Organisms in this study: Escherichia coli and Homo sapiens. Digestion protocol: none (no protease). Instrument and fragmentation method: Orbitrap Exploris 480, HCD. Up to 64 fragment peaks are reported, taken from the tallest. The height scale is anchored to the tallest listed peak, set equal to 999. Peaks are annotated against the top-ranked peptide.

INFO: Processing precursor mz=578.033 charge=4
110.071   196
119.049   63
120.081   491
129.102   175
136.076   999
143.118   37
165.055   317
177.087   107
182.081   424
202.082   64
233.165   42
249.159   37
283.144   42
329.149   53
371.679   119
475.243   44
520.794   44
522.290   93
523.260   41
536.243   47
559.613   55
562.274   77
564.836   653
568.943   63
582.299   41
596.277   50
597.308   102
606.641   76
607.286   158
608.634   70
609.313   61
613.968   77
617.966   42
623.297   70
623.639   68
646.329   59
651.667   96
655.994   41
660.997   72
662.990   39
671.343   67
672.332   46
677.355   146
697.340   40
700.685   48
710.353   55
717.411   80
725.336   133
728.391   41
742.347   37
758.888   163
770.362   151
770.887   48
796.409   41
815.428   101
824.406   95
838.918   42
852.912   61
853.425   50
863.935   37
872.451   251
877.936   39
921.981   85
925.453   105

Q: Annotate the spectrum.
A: [(182.08, "y1"), (329.15, "y2"), (475.24, "b4"), (562.27, "b5"), (725.34, "b6"), (824.41, "b7"), (925.45, "b8"), (596.28, "b10²⁺"), (852.91, "b14²⁺"), (568.94, "b14³⁺"), (606.64, "b15³⁺"), (661.00, "b16³⁺"), (697.34, "a6"), (796.41, "a7"), (110.07, "Imm-H"), (120.08, "Imm-F"), (136.08, "Imm-Y")]

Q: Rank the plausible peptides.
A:
  RNFGSYVTHETKHFIYFY | confident, 99%

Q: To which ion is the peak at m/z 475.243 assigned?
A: m/z 475.243 is labelled b4, which refers to the first 4 residues (RNFG), charge 1+.

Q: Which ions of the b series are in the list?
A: b4, b5, b6, b7, b8, b10, b14, b15 and b16.

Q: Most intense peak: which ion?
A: At m/z 136.076: Imm-Y, corresponding to the immonium ion of tyrosine.